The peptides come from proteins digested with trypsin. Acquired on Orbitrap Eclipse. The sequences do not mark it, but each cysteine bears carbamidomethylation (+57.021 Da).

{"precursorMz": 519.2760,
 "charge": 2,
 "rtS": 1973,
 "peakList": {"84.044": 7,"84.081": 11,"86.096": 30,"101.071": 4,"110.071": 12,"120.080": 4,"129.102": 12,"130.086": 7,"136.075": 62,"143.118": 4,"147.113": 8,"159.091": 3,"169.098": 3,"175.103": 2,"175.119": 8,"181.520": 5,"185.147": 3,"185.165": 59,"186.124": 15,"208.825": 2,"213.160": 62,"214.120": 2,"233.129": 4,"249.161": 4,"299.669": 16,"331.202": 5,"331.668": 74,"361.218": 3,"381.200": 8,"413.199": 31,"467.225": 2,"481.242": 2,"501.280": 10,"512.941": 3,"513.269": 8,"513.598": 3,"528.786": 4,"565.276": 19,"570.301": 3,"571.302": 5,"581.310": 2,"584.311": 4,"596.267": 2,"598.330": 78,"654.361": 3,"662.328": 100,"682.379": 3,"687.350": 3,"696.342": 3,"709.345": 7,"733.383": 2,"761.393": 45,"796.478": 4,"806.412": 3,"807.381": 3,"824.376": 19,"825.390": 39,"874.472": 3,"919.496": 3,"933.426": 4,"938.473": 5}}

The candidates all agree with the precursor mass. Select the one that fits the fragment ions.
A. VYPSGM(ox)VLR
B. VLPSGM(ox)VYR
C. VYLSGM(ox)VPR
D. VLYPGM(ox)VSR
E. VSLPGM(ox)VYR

Candidate D: VLYPGM(ox)VSR.

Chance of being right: 0.99
Identified fragments:
- 662.328: y6
- 598.330: y6-CH4SO
- 331.668: y6++
- 136.075: immonium Y
- 213.160: b2
- 185.165: a2
- 761.393: y7-CH4SO
- 825.390: y7
- 413.199: y7++
- 86.096: immonium L/I
- 565.276: y5
- 299.669: y6-CH4SO++
- 501.280: y5-CH4SO
- 175.119: y1
- 381.200: y7-CH4SO++
- 938.473: y8
- 874.472: y8-CH4SO
- 807.381: y7-H2O
- 361.218: y3